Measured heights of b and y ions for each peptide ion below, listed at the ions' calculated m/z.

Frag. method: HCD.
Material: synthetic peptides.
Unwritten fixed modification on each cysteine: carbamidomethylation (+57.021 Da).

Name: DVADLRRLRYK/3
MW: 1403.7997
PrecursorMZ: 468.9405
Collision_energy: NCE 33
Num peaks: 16
147.113 10 y1
215.103 54 b2
286.140 9 b3
310.176 7 y2
368.235 7 y5++
401.167 7 b4
413.730 6 b7++
446.285 2 y6++
466.277 3 y3
502.827 100 y7++
548.323 17 b9++
560.341 22 y8++
595.859 82 y9++
629.854 10 b10++
645.394 4 y10++
735.462 3 y5

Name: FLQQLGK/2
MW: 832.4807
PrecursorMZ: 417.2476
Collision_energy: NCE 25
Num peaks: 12
147.113 4 y1
204.134 15 y2
261.160 26 b2
287.171 2 y5++
317.218 11 y3
343.713 7 y6++
389.218 4 b3
445.277 13 y4
517.277 2 b4
573.336 100 y5
630.361 1 b5
686.420 40 y6

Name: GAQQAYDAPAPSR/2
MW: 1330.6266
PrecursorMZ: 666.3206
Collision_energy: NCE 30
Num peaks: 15
129.066 16 b2
175.119 13 y1
257.124 37 b3
359.204 27 y3
385.183 11 b4
430.241 6 y4
456.220 20 b5
527.294 79 y5
598.331 69 y6
619.283 4 b6
713.358 62 y7
805.348 3 b8
876.421 100 y8
947.458 84 y9
1075.517 39 y10

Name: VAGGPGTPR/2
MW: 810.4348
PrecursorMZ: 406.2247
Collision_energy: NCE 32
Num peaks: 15
171.113 27 b2
175.119 4 y1
228.134 5 b3
264.150 37 y5++
272.172 9 y2
285.156 2 b4
292.661 6 y6++
321.172 1 y7++
356.690 1 y8++
373.219 4 y3
430.241 15 y4
527.294 30 y5
584.315 13 y6
641.337 100 y7
712.374 48 y8

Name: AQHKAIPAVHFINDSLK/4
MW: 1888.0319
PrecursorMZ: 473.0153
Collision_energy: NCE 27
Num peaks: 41
147.113 10 y1
200.103 6 b2
233.132 2 b4++
260.197 2 y2
268.651 3 b5++
325.193 28 b6++
337.162 3 b3
347.229 6 y3
351.870 3 b10+++
373.719 1 b7++
409.238 2 b8++
414.228 31 y11+++
418.729 2 y7++
458.772 5 b9++
462.256 1 y4
465.257 5 b4
476.602 1 b13+++
487.259 8 y8++
514.944 2 b14+++
518.300 5 y14+++
527.301 6 b10++
536.294 17 b5
536.793 7 y9++
563.986 14 y15+++
572.311 6 y10++
576.299 8 y5
600.835 2 b11++
606.672 1 y16+++
620.838 100 y11++
649.378 9 b6
677.380 2 y12++
689.383 8 y6
712.898 1 y13++
714.399 1 b13++
746.431 3 b7
776.946 2 y14++
815.428 2 b15++
836.451 11 y7
916.536 2 b9
973.510 6 y8
1072.579 1 y9

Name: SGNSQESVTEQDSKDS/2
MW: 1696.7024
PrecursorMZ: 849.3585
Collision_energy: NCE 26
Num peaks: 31
145.061 4 b2
221.077 3 y2
259.104 16 b3
346.136 25 b4
349.172 20 y3
436.204 34 y4
474.194 20 b5
551.231 40 y5
603.237 33 b6
676.794 3 y12++
679.289 37 y6
690.269 10 b7
720.310 7 y13++
739.324 2 b14++
777.332 10 y14++
789.337 21 b8
796.837 33 b15++
805.842 4 y15++
808.332 39 y7
890.385 12 b9
909.380 100 y8
1008.448 24 y9
1019.428 9 b10
1095.480 62 y10
1147.486 9 b11
1224.523 42 y11
1262.513 8 b12
1349.545 5 b13
1352.581 12 y12
1439.613 11 y13
1477.640 1 b14

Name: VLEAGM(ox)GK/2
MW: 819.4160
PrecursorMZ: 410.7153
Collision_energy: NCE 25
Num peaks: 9
147.113 6 y1
204.134 1 y2
213.160 42 b2
342.202 3 b3
361.181 13 y7++
408.191 9 y4
479.228 26 y5
608.271 100 y6
721.355 27 y7

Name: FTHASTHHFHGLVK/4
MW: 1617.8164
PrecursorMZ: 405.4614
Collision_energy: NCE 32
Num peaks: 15
147.113 100 y1
246.181 35 y2
386.182 18 b3
416.287 34 y4
419.240 42 y7++
457.574 66 y12+++
460.212 13 b8++
487.770 14 y8++
491.257 34 y13+++
538.293 13 y9++
553.346 28 y5
581.809 19 y10++
602.276 37 b10++
617.328 41 y11++
700.414 24 y6

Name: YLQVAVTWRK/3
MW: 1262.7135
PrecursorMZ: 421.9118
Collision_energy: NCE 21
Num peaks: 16
147.113 1 y1
277.155 28 b2
295.674 2 y4++
345.208 2 y5++
380.727 6 y6++
405.213 5 b3
430.261 18 y7++
489.293 5 y3
494.290 100 y8++
504.282 2 b4
550.832 60 y9++
575.319 4 b5
590.341 18 y4
689.409 8 y5
760.446 15 y6
859.515 5 y7

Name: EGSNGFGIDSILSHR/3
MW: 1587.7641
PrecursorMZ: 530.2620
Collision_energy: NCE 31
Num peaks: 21
175.119 15 y1
187.071 3 b2
256.651 10 y4++
312.178 10 y2
313.193 3 y5++
356.709 14 y6++
399.210 53 y3
414.222 29 y7++
470.764 15 y8++
499.275 100 y9++
512.294 95 y4
572.809 30 y10++
601.320 52 y11++
625.378 19 y5
658.341 8 y12++
701.857 3 y13++
712.410 35 y6
730.368 4 y14++
827.437 78 y7
940.521 8 y8
997.543 21 y9

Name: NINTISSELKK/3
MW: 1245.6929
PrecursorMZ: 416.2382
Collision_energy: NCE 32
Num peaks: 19
147.113 43 y1
194.650 6 y3++
228.134 26 b2
275.208 33 y2
302.687 8 y5++
342.177 5 b3
346.203 24 y6++
388.292 25 y3
402.745 6 y7++
443.225 9 b4
453.269 7 y8++
510.290 5 y9++
517.334 15 y4
566.832 3 y10++
604.366 28 y5
691.398 100 y6
804.483 29 y7
905.530 6 y8
1019.573 3 y9

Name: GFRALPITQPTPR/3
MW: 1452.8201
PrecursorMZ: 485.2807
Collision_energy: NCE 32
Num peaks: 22
175.119 31 y1
205.097 1 b2
235.640 10 y4++
272.172 10 y2
273.163 1 b5++
321.690 45 b6++
350.193 4 y6++
361.198 2 b3
373.219 5 y3
378.232 3 b7++
428.756 7 b8++
432.235 1 b4
470.272 100 y4
545.319 30 b5
547.322 1 y10++
598.331 11 y5
642.372 3 b6
699.378 26 y6
755.456 24 b7
812.462 3 y7
856.504 6 b8
984.562 3 b9

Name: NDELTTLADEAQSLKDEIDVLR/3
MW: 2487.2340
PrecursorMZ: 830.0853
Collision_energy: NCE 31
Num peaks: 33
175.119 8 y1
230.077 70 b2
288.203 4 y2
359.120 88 b3
387.271 17 y3
472.204 19 b4
494.277 2 y8++
502.298 4 y4
550.819 1 y9++
573.251 6 b5
594.335 4 y10++
615.382 3 y5
658.364 4 y11++
674.299 1 b6
693.883 10 y12++
744.425 8 y6
758.404 18 y13++
815.918 25 y14++
851.436 70 y15++
859.452 13 y7
907.978 43 y16++
958.502 62 y17++
987.547 11 y8
1009.026 100 y18++
1065.568 34 y19++
1100.631 4 y9
1130.089 16 y20++
1187.663 11 y10
1315.722 6 y11
1386.759 5 y12
1515.801 2 y13
1630.828 3 y14
1701.865 2 y15

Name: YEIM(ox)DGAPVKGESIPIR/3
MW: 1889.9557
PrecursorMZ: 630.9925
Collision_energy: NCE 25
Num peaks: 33
175.119 3 y1
193.132 1 y3++
288.203 1 y2
293.113 71 b2
385.256 10 y3
406.197 11 b3
450.269 11 y8++
498.340 2 y4
499.803 1 y9++
548.330 26 y10++
553.233 6 b4
583.848 4 y11++
585.372 8 y5
589.282 1 b11++
612.359 26 y12++
653.803 2 b12++
668.260 3 b5
669.872 45 y13++
697.319 1 b13++
714.414 2 y6
743.390 65 y14++
771.436 19 y7
796.318 5 b7
799.932 100 y15++
802.387 1 b15++
864.453 20 y16++
893.371 1 b8
899.531 4 y8
992.439 2 b9
998.599 1 y9
1095.652 5 y10
1223.711 1 y12
1338.738 1 y13